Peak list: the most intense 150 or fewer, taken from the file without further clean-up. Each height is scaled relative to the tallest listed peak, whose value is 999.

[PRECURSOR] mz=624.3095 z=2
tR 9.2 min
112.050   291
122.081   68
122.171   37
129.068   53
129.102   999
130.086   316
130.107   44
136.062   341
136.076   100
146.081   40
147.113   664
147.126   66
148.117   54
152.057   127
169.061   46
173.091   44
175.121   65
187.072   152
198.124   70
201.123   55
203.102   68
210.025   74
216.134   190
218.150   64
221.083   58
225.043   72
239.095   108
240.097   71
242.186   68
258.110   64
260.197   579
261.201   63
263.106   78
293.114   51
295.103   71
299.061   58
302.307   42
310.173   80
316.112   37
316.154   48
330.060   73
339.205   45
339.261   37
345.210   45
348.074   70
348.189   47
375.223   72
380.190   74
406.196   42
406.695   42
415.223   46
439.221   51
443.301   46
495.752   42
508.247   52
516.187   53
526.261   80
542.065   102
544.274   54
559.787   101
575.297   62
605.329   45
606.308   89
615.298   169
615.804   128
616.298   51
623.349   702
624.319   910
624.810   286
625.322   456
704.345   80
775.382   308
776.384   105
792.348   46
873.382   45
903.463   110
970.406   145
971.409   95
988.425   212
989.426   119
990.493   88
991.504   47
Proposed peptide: EGASKAEAEDIK
Est. probability: 99%
Mods: none; Mass error: +0.3 ppm; Matched intensity: 49%; Bonds covered: 10 of 11; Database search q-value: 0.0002; Observed mass: 1246.604 Da; Order not fixed by the main ion series: A8-E9
Ions assigned: {"129.102": "y1-H2O", "130.086": "y1-NH3", "130.107": "y1-H2O+i", "147.113": "y1", "148.117": "y1+i", "169.061": "b2-H2O", "187.072": "b2", "198.124": "int. SK-H2O", "216.134": "int. SK", "242.186": "y2-H2O", "258.110": "b3", "260.197": "y2", "261.201": "y2+i", "316.112": "int. AED", "375.223": "y3", "495.752": "y9^2", "526.261": "b6-H2O", "544.274": "b6", "559.787": "y11^2", "575.297": "y5", "615.298": "prec-H2O^2", "615.804": "prec-H2O^2+i", "704.345": "y6", "775.382": "y7", "776.384": "y7+i", "873.382": "b9", "903.463": "y8", "970.406": "b10-H2O", "971.409": "b10-H2O+i", "988.425": "b10", "989.426": "b10+i", "990.493": "y9", "991.504": "y9+i"}

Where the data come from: Conditions of this sample: organism: human gut metagenome; material: feces (ex vivo cultured gut microbiota). Digest: trypsin. Data were collected with HCD fragmentation on Orbitrap Exploris 480.